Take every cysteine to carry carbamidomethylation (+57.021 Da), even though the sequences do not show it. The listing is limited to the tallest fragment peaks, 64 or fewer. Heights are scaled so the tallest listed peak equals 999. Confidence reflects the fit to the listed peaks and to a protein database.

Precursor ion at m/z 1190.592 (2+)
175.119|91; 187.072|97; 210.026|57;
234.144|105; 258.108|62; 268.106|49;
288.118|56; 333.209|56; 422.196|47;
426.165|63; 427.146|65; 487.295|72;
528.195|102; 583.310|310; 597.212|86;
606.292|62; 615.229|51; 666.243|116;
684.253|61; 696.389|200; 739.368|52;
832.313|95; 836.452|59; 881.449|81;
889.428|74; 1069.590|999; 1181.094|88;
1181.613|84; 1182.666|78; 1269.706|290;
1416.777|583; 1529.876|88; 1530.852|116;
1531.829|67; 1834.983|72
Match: QEGETSSMIFSIPYIISYVSK with an M+1 precursor 90%
Mods: none
Residues whose order the peaks leave open: Q1-E2, G3-T5, S6-M8, P13-I15, S17-Y18, S20-K21
Identified fragments:
175.119|91 [unknown]; 187.072|97 [internal EG]; 210.026|57 [unknown];
234.144|105 [y2]; 258.108|62 [b2]; 268.106|49 [unknown];
288.118|56 [internal GET]; 333.209|56 [y3]; 422.196|47 [unknown];
426.165|63 [b4-H2O]; 427.146|65 [b4-NH3]; 487.295|72 [unknown];
528.195|102 [b5-NH3]; 583.310|310 [y5]; 597.212|86 [unknown];
606.292|62 [unknown]; 615.229|51 [b6-NH3]; 666.243|116 [unknown];
684.253|61 [unknown]; 696.389|200 [y6]; 739.368|52 [unknown];
832.313|95 [b8-H2O]; 836.452|59 [unknown]; 881.449|81 [unknown];
889.428|74 [unknown]; 1069.590|999 [y9]; 1181.094|88 [p-H2O++];
1181.613|84 [unknown]; 1182.666|78 [y10]; 1269.706|290 [y11];
1416.777|583 [y12]; 1529.876|88 [y13]; 1530.852|116 [unknown];
1531.829|67 [unknown]; 1834.983|72 [y16]

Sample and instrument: The origin of the sample is Homo sapiens. Recorded for this sample: material: lung tissue; clinical group: lung adenocarcinoma tumor; method: nanoLC-MS/MS, Q Exactive Plus, data-dependent, label-free. For digestion, trypsin was used. MS2 fragmentation method: HCD.